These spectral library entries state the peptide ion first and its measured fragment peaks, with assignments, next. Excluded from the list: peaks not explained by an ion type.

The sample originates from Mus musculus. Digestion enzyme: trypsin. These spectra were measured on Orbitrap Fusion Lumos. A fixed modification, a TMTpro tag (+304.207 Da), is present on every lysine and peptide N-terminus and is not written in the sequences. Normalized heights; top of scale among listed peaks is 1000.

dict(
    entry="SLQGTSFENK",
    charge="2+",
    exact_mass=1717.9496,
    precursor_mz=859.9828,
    peaks={305.214: (550, "cleaved tag"), 392.246: (347, "b1"), 451.320: (1000, "y1"), 548.336: (79, "y2-NH3"), 565.363: (198, "y2"), 633.389: (237, "b3"), 690.410: (89, "b4"), 694.404: (123, "y3"), 791.460: (172, "b5"), 841.471: (118, "y4"), 878.488: (144, "b6"), 928.507: (177, "y5"), 1086.573: (239, "y7"), 1154.597: (171, "b8"), 1197.609: (77, "y8-NH3"), 1214.631: (124, "y8"), 1268.642: (95, "b9")}
)
Certainty: firm